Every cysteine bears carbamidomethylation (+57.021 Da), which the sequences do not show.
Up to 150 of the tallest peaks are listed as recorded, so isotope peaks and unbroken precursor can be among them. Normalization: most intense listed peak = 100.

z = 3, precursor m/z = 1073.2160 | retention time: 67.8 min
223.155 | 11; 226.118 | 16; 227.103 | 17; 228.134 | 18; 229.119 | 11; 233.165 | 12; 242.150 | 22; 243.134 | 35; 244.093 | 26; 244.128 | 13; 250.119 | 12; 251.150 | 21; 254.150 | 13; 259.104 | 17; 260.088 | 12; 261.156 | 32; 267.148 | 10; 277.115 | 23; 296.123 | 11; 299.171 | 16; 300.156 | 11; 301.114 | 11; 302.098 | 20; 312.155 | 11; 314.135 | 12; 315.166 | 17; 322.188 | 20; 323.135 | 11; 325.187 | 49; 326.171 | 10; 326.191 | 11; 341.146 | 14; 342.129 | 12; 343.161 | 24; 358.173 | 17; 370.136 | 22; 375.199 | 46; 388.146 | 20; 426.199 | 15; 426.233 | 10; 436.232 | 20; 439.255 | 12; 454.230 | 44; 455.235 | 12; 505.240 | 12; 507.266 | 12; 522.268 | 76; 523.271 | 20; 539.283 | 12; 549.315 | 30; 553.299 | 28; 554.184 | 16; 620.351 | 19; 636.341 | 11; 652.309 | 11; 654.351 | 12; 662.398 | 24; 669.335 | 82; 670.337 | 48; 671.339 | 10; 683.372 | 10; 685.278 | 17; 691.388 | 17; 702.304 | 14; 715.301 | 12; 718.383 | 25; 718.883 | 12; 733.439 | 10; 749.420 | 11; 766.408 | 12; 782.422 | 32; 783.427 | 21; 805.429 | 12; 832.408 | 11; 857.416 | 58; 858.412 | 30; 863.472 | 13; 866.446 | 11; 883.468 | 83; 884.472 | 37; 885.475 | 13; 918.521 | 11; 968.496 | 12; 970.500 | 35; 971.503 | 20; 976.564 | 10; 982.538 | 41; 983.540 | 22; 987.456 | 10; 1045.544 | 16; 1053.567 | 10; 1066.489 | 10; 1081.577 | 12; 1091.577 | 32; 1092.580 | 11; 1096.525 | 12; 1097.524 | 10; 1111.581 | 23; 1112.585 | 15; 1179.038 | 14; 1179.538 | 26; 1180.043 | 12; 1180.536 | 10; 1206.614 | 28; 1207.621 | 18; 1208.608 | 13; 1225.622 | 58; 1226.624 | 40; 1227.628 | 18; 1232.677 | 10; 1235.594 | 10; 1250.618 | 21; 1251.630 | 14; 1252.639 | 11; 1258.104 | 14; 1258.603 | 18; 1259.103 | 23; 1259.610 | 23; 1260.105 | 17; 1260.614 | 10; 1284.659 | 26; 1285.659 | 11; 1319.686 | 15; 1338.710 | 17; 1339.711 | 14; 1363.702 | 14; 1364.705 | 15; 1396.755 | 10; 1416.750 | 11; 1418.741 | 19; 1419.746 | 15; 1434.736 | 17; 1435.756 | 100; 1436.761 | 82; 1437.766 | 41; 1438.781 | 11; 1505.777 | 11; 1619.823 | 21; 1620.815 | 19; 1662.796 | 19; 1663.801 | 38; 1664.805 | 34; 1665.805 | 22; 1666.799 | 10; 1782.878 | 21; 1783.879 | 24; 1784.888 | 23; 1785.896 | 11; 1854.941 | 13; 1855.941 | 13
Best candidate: SDGQSNLLNALHIAANYPINEVTLFFNNK (confident, 99%)
Modified residues: none
Precursor mass error: +1.8 ppm
Bond coverage: 19 of 28
Measured neutral mass: 3216.626 Da
Residues the ladder does not order: S1-G3, S5-L7, L8-H12, N28-K29
Annotation: 1435.756 -> y12; 883.468 -> y7; 1436.761 -> y12 isotope; 669.335 -> y5; 522.268 -> y4; 1225.622 -> y10; 325.187 -> internal-PIN; 670.337 -> y5 isotope; 375.199 -> y3; 454.230 -> internal-PINE; 1437.766 -> y12 2nd isotope; 982.538 -> y8; 1226.624 -> y10 isotope; 884.472 -> y7 isotope; 782.422 -> y6; 261.156 -> y2; 553.299 -> internal-PINEV; 244.093 -> internal-NE; 718.383 -> y12 2+; 343.161 -> internal-NEV; 1783.879 -> b17 isotope; 1111.581 -> y9; 1784.888 -> b17 2nd isotope; 370.136 -> b4-H2O; 983.540 -> y8 isotope; 251.150 -> internal-LH; 783.427 -> y6 isotope; 1250.618 -> b12; 1619.823 -> b16; 1782.878 -> b17; 388.146 -> b4; 436.232 -> internal-NALH; 523.271 -> y4 isotope; 322.188 -> internal-ALH; 1620.815 -> b16 isotope; 1418.741 -> y12-NH3; 1227.628 -> y10 2nd isotope; 228.134 -> internal-NL; 685.278 -> b7-NH3; 315.166 -> internal-SNL; 1338.710 -> y11; 1434.736 -> b14; 358.173 -> y3-NH3; 299.171 -> internal-LNA; 1364.705 -> b13 isotope; 1419.746 -> y12-NH3 isotope; 1112.585 -> y9 isotope; 702.304 -> b7; 1251.630 -> b12 isotope; 1363.702 -> b13; 1339.711 -> y11 isotope; 244.128 -> y2-NH3; 1854.941 -> y16; 1855.941 -> y16 isotope; 885.475 -> y7 2nd isotope; 455.235 -> internal-PINE isotope; 505.240 -> y4-NH3; 718.883 -> y12 2+ isotope; 260.088 -> b3; 654.351 -> internal-PINEVT; 229.119 -> internal-EV; 866.446 -> y7-NH3; 223.155 -> internal-LH-CO; 326.191 -> internal-PIN isotope; 652.309 -> y5-NH3; 1785.896 -> b17 3rd isotope; 1505.777 -> b15; 301.114 -> internal-DGQ; 1252.639 -> b12 2nd isotope; 671.339 -> y5 2nd isotope

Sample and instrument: The sample analysed here came from Aliivibrio salmonicida LFI1238. Proteolysis was carried out with trypsin. Precursors were fragmented using HCD; instrument: Q Exactive.